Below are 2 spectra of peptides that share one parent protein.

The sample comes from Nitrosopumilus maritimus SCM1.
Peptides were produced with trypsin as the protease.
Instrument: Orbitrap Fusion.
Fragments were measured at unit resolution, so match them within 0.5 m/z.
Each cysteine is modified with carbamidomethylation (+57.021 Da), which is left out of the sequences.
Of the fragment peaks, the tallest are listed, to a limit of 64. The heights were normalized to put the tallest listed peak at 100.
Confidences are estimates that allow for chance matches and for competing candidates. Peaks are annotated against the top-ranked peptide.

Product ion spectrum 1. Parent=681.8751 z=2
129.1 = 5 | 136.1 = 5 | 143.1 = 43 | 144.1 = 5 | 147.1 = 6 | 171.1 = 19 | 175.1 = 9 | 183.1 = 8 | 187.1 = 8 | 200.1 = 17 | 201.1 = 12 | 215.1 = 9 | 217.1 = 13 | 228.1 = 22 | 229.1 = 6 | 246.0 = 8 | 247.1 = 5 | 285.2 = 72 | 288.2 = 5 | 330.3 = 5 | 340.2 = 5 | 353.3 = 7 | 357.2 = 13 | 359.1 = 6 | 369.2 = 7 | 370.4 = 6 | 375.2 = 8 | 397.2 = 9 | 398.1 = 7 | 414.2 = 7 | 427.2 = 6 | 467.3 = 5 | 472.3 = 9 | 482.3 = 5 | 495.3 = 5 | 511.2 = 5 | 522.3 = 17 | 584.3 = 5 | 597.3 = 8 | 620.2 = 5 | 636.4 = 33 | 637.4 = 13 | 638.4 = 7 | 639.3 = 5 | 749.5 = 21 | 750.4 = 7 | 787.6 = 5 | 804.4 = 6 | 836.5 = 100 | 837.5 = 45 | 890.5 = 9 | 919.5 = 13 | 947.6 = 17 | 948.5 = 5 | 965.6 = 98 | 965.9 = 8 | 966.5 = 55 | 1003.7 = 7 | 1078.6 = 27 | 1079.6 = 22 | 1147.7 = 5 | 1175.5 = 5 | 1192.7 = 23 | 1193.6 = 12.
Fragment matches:
175.1	y1 +R
288.2	y2 +L
522.3	y4 +FS
636.4	y5 +N
749.5	y6 +I
836.5	y7 +S
965.6	y8 +E
1078.6	y9 +L
1192.7	y10 +N
171.1	b2 +GI
285.2	b3 +N
357.2	y3-H2O
947.6	y8-H2O
597.3	b6-NH3
143.1	a2
370.4	a4
637.4	y5 isotope
750.4	y6 isotope
837.5	y7 isotope
1079.6	y9 isotope
1193.6	y10 isotope
What it could be:
#1 GINLESINFSLR (confidence 0.99)

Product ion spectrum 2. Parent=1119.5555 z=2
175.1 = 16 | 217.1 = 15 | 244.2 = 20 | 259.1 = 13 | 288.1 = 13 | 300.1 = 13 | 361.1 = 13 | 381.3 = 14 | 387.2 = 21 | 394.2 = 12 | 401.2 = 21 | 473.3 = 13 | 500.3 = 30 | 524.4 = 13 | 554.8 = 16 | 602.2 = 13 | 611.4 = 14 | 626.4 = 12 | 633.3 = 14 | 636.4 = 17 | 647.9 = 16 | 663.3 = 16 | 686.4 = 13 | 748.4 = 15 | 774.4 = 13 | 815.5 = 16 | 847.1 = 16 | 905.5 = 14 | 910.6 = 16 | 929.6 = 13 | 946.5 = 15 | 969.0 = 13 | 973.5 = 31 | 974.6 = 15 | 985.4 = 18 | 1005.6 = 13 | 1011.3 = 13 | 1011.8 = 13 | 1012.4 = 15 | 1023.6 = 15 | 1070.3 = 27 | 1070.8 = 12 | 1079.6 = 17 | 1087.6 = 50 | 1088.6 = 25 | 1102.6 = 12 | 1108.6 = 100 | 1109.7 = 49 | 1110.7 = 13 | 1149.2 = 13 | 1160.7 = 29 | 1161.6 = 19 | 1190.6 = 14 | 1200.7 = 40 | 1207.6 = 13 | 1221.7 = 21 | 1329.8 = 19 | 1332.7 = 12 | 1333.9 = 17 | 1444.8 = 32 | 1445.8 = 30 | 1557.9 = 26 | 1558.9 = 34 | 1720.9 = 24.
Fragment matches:
175.1	y1 +R
401.2	y3 +LL
686.4	y6 +ADV
815.5	y7 +E
973.5	y9 +SA
1087.6	y10 +N
1200.7	y11 +I
1329.8	y12 +E
1444.8	y13 +D
1557.9	y14 +L
1720.9	y15 +Y
387.2	b4-H2O
663.3	b6-H2O
500.3	y4 or b5-H2O
974.6	y9 isotope
1088.6	y10 isotope
1445.8	y13 isotope
What it could be:
#1 EGSMLYLDEINSAEADVLLR (confidence 0.99)

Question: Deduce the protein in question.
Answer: ATPase associated with various cellular activities AAA_5 (Nmar_1515, A9A4V7).

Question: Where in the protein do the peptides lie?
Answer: GINLESINFSLR (48-59), EGSMLYLDEINSAEADVLLR (89-108).

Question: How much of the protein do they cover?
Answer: 32 of 264 residues (12%).